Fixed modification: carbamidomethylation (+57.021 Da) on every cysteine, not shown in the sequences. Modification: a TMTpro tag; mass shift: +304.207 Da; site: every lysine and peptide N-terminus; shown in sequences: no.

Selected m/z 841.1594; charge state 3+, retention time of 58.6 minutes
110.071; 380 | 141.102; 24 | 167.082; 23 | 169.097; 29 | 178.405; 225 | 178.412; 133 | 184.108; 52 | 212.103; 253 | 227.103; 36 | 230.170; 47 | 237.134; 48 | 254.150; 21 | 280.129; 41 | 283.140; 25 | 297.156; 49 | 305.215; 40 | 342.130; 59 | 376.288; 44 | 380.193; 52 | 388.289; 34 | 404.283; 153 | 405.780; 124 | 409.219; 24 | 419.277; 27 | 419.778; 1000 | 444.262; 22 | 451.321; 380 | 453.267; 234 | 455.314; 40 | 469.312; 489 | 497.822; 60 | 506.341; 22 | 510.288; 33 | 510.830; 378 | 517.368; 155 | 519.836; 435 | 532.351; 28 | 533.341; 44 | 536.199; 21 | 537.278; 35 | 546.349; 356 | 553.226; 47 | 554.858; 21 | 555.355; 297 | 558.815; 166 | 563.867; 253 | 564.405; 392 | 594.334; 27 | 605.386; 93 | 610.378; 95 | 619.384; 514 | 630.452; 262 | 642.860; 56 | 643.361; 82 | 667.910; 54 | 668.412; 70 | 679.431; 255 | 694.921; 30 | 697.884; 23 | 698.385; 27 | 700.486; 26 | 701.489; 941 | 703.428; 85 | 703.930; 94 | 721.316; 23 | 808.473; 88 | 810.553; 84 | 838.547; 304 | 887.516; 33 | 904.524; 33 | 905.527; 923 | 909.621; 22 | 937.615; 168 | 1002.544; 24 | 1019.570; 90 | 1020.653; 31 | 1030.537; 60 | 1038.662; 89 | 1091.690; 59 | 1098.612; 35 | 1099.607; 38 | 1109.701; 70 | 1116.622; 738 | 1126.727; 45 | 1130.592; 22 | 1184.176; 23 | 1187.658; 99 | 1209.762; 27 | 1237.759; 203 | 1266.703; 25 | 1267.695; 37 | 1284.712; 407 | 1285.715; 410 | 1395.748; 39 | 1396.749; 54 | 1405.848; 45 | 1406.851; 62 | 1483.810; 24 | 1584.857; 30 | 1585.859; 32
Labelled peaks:
451.321 y1 +K
564.405 y2 +L
679.431 y3 +D
808.473 y4 +E
905.527 y5 +P
453.267 y5++
1019.570 y6 +N
510.288 y6++
1116.622 y7 +P
558.815 y7++
1187.658 y8 +A
594.334 y8++
1284.712 y9 +P
642.860 y9++
1483.810 y11 +AQ
1584.857 y12 +T
404.283 b1 +V
517.368 b2 +I
630.452 b3 +L
701.489 b4 +A
838.547 b5 +H
419.778 b5++
937.615 b6 +V
469.312 b6++
1038.662 b7 +T
519.836 b7++
1109.701 b8 +A
555.355 b8++
1237.759 b9 +Q
619.384 b9++
667.910 b10++ +P
1405.848 b11 +A
703.428 b11++
887.516 y5-H2O
444.262 y5-H2O++
1002.544 y6-NH3
1098.612 y7-H2O
1266.703 y9-H2O
1267.695 y9-NH3
1395.748 y10-NH3
697.884 y10-H2O++
1020.653 b7-H2O
510.830 b7-H2O++
1091.690 b8-H2O
546.349 b8-H2O++
610.378 b9-H2O++
694.921 b11-NH3++
376.288 a1
810.553 a5
909.621 a6
1209.762 a9
141.102 internal-PA-CO
169.097 internal-PA
184.108 internal-PN-CO
212.103 internal-PN
227.103 internal-PE
237.134 internal-HV
283.140 internal-APN
297.156 internal-AQP
342.130 internal-PED
380.193 internal-PAPN
409.219 internal-AHVT
553.226 internal-PNPED
110.071 imm H
305.215 cleaved tag
643.361 y9++ M+1
668.412 b10++ M+1
698.385 y10-H2O++ M+1
703.930 b11++ M+1
1099.607 y7-H2O M+1
1285.715 y9 M+1
1396.749 y10-NH3 M+1
1406.851 b11 M+1
1585.859 y12 M+1
Ranked matches: {"VILAHVTAQPAPNPEDLK": 0.99}
PTMs: only the fixed ones
Elemental formula: C102[13C]14H191N25[15N]4O32
Mass error: +0.1 ppm
Cleavages seen: 17 of 17
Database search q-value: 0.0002
Source protein: Alpha-2-macroglobulin (A2M, Q7SIH1)
Taxon: Bos taurus
Observed mass: 2520.456 Da
Stretches of unproven order: none

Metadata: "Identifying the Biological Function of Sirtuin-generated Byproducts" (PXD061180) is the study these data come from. The sample comes from Homo sapiens. Proteolysis was carried out with trypsin. MS2 spectra: HCD, acquired on Orbitrap Fusion Lumos.